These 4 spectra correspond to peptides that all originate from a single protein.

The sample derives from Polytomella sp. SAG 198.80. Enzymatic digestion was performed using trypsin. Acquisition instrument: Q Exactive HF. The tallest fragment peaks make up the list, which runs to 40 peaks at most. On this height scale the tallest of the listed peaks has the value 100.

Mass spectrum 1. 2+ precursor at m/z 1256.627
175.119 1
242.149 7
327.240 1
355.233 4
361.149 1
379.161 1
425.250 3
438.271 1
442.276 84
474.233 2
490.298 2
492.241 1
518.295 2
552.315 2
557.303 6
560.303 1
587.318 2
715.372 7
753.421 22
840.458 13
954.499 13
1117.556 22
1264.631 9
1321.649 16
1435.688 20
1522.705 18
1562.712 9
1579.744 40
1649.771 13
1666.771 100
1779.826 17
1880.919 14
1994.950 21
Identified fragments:
* 175.119 = y1 +R
* 442.276 = y4 +PAV
* 557.303 = y5 +D
* 753.421 = y7 +PV
* 840.458 = y8 +S
* 954.499 = y9 +N
* 1117.556 = y10 +Y
* 1264.631 = y11 +F
* 1321.649 = y12 +G
* 1435.688 = y13 +N
* 1522.705 = y14 +S
* 1579.744 = y15 +G
* 1666.771 = y16 +S
* 1880.919 = y18 +TI
* 1994.950 = y19 +N
* 242.149 = b3 +AAV
* 355.233 = b4 +L
* 518.295 = b5 +Y
* 425.250 = y4-NH3
* 1562.712 = y15-NH3
* 1649.771 = y16-NH3
* 715.372 = b7-H2O
* 327.240 = a4
* 490.298 = a5
* 361.149 = int YNT-H2O
* 379.161 = int YNT
* 492.241 = int LYNT
Putative IDs:
* AAVLYNTISGSNGFYNSPVDPAVR (prob. 99%)

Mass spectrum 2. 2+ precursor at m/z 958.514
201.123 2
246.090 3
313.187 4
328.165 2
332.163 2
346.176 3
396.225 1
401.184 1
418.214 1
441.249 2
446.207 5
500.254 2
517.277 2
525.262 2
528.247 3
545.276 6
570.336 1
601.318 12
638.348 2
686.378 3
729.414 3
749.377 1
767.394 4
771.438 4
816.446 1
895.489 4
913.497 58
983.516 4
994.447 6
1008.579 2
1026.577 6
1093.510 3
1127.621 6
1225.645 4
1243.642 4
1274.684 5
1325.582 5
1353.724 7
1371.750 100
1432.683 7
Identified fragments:
* 601.318 = y5
* 729.414 = y6 +K
* 816.446 = y7 +S
* 913.497 = y8 +P
* 1026.577 = y9 +I
* 1127.621 = y10 +T
* 1371.750 = y12 +PF
* 686.378 = y12^2+
* 201.123 = b2 +SL
* 332.163 = b3 +M
* 446.207 = b4 +N
* 545.276 = b5 +V
* 895.489 = y8-H2O
* 1008.579 = y9-H2O
* 528.247 = b5-NH3
* 418.214 = a4
* 517.277 = a5
* 246.090 = int MN
* 313.187 = int PSK
* 328.165 = int PFT-H2O
* 346.176 = int PFT
* 525.262 = int PSKPD
* 638.348 = int PSKPDL
Putative IDs:
* SLMNVPFTIPSKPDLEK (prob. 99%)

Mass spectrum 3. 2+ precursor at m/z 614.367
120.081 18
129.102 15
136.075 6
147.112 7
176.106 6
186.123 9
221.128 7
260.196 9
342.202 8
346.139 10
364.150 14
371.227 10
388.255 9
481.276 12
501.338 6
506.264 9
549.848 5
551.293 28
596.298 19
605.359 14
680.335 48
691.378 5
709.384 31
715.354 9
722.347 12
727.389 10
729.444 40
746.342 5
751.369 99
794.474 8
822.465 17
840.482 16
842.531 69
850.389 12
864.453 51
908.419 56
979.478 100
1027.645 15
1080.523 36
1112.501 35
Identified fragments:
* 147.112 = y1 +K
* 260.196 = y2 +L
* 388.255 = y3 +Q
* 501.338 = y4 +I
* 729.444 = y6 +DL
* 842.531 = y7 +L
* 1027.645 = y9 +GK
* 549.848 = y10^2+ +A
* 727.389 = b7
* 840.482 = b8 +I
* 129.102 = y1-H2O
* 371.227 = y3-NH3
* 481.276 = b5-H2O
* 596.298 = b6-H2O
* 709.384 = b7-H2O
* 822.465 = b8-H2O
* 605.359 = precursor-H2O^2+
* 342.202 = int LDL
Putative IDs:
* EAGKLDLIQLK (prob. 99%)

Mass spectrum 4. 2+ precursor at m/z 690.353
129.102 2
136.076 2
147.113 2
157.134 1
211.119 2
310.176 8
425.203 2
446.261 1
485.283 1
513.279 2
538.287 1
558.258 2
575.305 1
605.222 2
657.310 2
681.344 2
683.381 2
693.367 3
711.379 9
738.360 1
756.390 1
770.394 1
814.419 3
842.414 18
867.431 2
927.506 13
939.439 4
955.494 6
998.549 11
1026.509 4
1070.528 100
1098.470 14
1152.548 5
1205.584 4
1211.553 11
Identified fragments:
* 147.113 = y1 +K
* 310.176 = y2 +Y
* 425.203 = y3 +D
* 538.287 = y4 +L
* 867.431 = y7 +PTM
* 513.279 = b5
* 711.379 = b7 +PT
* 842.414 = b8 +M
* 955.494 = b9 +L
* 1070.528 = b10 +D
* 129.102 = y1-H2O
* 211.119 = b2-NH3
* 693.367 = b7-H2O
* 485.283 = a5
* 683.381 = a7
* 814.419 = a8
* 927.506 = a9
* 681.344 = precursor-H2O^2+
* 558.258 = int PTMLD
* 136.076 = imm. Y
Putative IDs:
* ARPSTPTMLDYK (prob. 99%)

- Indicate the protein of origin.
  Phosphoserine aminotransferase (PPAR00522_LOCUS22059, A0A7S0VRF6, Polytomella parva).

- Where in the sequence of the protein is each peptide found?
  ARPSTPTMLDYK (246-257), AAVLYNTISGSNGFYNSPVDPAVR (301-324), SLMNVPFTIPSKPDLEK (325-341), EAGKLDLIQLK (346-356).

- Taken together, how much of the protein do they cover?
  The coverage comes to 64 of 392 residues, or 16%.